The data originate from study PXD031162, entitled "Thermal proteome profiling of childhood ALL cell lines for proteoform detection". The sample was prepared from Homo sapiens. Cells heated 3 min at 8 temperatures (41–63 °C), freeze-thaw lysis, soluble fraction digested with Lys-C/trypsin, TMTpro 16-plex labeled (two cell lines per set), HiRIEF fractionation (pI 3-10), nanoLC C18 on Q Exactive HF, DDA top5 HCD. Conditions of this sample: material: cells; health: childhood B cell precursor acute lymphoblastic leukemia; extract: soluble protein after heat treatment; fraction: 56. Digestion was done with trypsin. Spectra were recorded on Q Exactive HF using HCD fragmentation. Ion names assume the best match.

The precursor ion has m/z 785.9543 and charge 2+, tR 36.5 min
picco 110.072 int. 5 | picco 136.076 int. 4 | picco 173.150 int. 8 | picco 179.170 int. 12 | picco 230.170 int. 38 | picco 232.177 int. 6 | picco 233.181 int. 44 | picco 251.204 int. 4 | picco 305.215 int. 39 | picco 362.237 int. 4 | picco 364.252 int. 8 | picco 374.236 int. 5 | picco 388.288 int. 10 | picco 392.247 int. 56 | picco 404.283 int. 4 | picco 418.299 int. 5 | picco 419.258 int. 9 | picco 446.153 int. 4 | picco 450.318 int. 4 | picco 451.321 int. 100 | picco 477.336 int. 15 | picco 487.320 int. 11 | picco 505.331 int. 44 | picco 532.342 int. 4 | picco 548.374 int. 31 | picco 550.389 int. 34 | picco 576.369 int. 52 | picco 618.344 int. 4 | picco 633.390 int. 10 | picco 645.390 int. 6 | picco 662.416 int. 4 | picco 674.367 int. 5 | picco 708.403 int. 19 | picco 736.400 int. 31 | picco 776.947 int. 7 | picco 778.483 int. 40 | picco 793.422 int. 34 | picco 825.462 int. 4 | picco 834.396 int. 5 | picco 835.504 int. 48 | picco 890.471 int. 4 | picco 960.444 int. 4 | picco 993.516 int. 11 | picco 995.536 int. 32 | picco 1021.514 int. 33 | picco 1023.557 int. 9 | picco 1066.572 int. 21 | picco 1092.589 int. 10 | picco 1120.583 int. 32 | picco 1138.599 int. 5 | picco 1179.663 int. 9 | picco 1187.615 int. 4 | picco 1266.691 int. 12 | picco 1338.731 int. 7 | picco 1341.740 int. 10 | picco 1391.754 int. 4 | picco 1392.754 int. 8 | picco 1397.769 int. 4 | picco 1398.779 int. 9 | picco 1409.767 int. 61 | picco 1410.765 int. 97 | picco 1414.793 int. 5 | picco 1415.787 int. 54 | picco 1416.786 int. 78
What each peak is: [(451.321, "y(1)"), (550.389, "y(2)"), (778.483, "y(4)"), (835.504, "y(5)"), (995.536, "y(6)"), (1066.572, "y(7)"), (1179.663, "y(8)"), (392.247, "b(1)"), (505.331, "b(2)"), (576.369, "b(3)"), (736.400, "b(4)"), (793.422, "b(5)"), (890.471, "b(6)"), (1021.514, "b(7)"), (1120.583, "b(8)"), (487.320, "b(2)-18"), (364.252, "a(1)"), (477.336, "a(2)"), (548.374, "a(3)"), (708.403, "a(4)"), (993.516, "a(7)"), (1092.589, "a(8)"), (776.947, "prec-18(2+)"), (446.153, "internal-C(+57.02)GPM"), (305.215, "tag ion")]
Interpretation: (+304.21)-SLAC(+57.02)GPMVK(+304.21)
Confidence: confident, 99%
PTMs: a TMTpro tag on the N-terminus, carbamidomethylation on C4 and a TMTpro tag on K9
Formula: C56[13C]14H121N13[15N]4O18S2
Mass error: +4.6 ppm
Share of listed intensity explained: 56%
Protein: Cytoplasmic dynein 1 heavy chain 1 (DYNC1H1, Q14204)
Location: 3386-3394
Protein's organism: Homo sapiens
Neutral mass: 1569.894 Da
Specificity: one end was not made by the enzyme
Order not fixed by the main ion series: none